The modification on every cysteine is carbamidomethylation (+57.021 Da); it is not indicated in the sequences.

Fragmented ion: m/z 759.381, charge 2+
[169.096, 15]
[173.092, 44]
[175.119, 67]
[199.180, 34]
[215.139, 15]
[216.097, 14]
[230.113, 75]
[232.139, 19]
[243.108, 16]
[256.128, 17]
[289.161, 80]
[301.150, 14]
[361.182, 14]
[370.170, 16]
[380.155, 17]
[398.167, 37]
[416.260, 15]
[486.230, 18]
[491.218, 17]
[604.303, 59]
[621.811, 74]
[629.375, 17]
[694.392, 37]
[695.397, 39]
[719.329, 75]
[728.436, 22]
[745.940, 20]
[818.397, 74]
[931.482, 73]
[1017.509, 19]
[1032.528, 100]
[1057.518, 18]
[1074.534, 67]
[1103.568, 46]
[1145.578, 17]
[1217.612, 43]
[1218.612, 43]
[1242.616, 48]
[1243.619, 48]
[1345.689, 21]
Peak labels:
175.119: y(1) +R
289.161: y(2) +N
491.218: y(4) +SD
604.303: y(5) +L
719.329: y(6) +D
818.397: y(7) +V
931.482: y(8) +L
1032.528: y(9) +T
1103.568: y(10) +A
1217.612: y(11) +N
173.092: b(2) +TA
230.113: b(3) +G
301.150: b(4) +A
486.230: b(6) +NA
398.167: b(5)-17
215.139: internal-TL
243.108: internal-GAN
1218.612: y(11)+i
Possible sequences:
1. TAGANATLVDLSDNR (confident)
Elemental formula: C61H104N20O25; Calculated monoisotopic mass: 1516.7481 Da; Explained intensity: 60%; Bonds covered: 12 of 14; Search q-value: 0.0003; Precursor neutral mass: 1516.747 Da; Stretches of unproven order: T1-A2, S12-D13

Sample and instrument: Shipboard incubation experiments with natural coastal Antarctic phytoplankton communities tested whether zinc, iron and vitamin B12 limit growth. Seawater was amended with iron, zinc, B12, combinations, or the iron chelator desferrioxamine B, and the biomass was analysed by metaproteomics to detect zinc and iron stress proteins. The protein sample was treated with trypsin for digestion. The experiment used Orbitrap Fusion as its mass spectrometer.